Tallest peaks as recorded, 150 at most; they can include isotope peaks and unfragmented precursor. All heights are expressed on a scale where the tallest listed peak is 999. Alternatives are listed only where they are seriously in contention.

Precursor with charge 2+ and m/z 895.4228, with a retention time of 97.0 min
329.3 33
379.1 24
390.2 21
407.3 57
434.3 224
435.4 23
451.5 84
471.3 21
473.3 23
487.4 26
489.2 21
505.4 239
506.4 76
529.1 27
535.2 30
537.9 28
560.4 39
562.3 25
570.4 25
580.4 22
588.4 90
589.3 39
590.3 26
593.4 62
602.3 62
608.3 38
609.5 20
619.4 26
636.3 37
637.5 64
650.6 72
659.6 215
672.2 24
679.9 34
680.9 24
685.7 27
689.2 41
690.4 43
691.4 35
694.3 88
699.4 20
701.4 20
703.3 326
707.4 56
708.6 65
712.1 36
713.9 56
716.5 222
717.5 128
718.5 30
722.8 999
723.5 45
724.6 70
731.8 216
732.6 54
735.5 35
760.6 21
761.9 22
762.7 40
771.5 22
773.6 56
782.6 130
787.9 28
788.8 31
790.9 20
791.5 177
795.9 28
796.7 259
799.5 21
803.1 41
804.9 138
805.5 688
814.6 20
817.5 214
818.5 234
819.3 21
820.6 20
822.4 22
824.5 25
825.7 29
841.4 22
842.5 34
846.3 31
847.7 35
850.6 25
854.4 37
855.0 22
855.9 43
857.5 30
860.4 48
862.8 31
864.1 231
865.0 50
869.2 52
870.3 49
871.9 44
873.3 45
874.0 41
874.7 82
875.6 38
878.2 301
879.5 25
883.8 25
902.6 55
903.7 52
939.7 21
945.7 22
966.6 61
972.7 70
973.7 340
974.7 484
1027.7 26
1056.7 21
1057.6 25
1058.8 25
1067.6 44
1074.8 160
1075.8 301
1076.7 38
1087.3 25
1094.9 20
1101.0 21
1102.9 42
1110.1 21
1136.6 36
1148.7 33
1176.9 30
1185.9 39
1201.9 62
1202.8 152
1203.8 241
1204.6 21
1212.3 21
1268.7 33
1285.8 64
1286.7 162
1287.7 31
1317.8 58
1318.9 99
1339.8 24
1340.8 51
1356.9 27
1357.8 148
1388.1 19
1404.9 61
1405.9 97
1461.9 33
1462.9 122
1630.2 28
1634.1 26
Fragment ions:
y2+	329.3
b1+	434.3
b1+ isotope	435.4
y4+	473.3
b2-H2O+	487.4
b2+	505.4
b2+ isotope	506.4
y5-H2O+	570.4
y5+	588.4
y5+ isotope	589.3
y6+ or b4+	716.5
y7-H2O+	799.5
y7+	817.5
a5+	874.7
b5+	902.6
b6+	973.7
b7+ or y9+	1074.8
b8+	1202.8
y11+	1285.8
b9+	1317.8
b10+	1404.9
b11+	1461.9
Peptide matches: {"(+304.21)-EAPNWATQDSGFY": "99%"}
Modifications: a TMTpro tag on the N-terminus
Precursor error: +1.7 ppm
Backbone bonds with an ion: 8 of 12
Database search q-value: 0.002
Protein match: Eukaryotic translation initiation factor 3 subunit E (EIF3E, P60228)
Protein's organism: Homo sapiens
Residues whose order the peaks leave open: P3-W5, T7-Q8, F12-Y13

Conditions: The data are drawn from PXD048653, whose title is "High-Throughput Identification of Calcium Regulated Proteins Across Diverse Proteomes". Origin (species): Homo sapiens. Enzyme used for proteolysis: trypsin. Which instrument and fragmentation? Orbitrap Eclipse and CID. Low-resolution MS/MS; allow 0.5 m/z on fragment masses.